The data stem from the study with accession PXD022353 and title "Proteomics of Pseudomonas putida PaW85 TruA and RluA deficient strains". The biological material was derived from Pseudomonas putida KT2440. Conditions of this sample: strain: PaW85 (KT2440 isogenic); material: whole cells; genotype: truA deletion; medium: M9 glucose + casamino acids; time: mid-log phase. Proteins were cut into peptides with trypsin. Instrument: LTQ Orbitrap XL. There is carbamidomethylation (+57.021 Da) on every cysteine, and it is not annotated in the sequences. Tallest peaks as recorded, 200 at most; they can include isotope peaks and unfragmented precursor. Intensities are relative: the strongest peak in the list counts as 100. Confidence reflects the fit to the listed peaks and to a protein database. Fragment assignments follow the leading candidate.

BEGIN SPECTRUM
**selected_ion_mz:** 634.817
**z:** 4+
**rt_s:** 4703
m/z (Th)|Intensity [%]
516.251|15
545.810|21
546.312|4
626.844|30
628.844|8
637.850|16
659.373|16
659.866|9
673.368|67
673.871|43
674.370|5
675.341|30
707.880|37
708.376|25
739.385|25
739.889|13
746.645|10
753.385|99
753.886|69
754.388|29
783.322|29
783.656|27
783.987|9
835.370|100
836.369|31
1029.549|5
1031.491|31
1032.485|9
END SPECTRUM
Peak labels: y(6)+ = 675.34; y(7)+ +C = 835.37; y(9)+ +PV = 1031.49; y(9)++ = 516.25; b(10)++ = 545.81; b(12)++ +PS = 637.85; b(13)++ +A = 673.37; b(14)++ +C = 753.39; b(12)-H2O++ = 628.84; b(10)++ isotope = 546.31; b(13)++ isotope = 673.87; b(13)++ 2nd isotope = 674.37; b(14)++ isotope = 753.89; b(14)++ 2nd isotope = 754.39; y(7)+ isotope = 836.37; y(9)+ isotope = 1032.49
Peptide call: RPQGARPVEVPSACPVCGSQVER, 90%
Mods: only the fixed ones; Chemical formula: C104H174N36O34S2; Theoretical neutral mass: 2535.2435 Da; Order not shown by the fragments: R1-V10, P11-S12, P15-V16, G18-R23